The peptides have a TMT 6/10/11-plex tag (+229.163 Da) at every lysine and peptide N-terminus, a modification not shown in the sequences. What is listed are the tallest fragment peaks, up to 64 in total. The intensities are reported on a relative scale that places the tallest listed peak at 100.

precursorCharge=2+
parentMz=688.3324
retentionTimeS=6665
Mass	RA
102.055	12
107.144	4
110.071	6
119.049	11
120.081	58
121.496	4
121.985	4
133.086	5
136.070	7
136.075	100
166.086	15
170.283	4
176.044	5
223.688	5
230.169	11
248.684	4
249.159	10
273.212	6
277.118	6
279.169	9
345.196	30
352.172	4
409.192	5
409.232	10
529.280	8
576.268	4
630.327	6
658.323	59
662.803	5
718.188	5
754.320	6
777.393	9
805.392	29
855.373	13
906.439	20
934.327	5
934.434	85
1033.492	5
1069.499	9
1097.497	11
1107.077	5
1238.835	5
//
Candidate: DPSEFEYLF (99%)
Elemental formula: C63[13C]4H91N10[15N]O20; Bonds covered: 7 of 8; Protein match: Formin-1 (FMN1, Q68DA7); Position in protein: 1014-1022; Residues whose order the peaks leave open: P2-S3
Ions assigned:
| m/z | ion |
|---|---|
| 102.06 | immonium E |
| 120.08 | immonium F |
| 136.08 | immonium Y |
| 166.09 | y1 |
| 230.17 | whole tag |
| 277.12 | internal-EF |
| 279.17 | y2 |
| 345.20 | b1 |
| 529.28 | b3 |
| 630.33 | a4 |
| 658.32 | b4 |
| 777.39 | a5 |
| 805.39 | b5 |
| 906.44 | a6 |
| 934.43 | b6 |
| 1069.50 | a7 |
| 1097.50 | b7 |

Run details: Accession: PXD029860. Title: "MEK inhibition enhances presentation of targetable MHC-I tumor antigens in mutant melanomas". Source species: Homo sapiens. Sample details: strain: IPC-298; material: melanoma cells. Digest: trypsin. Data were collected with HCD fragmentation on Orbitrap Exploris 480.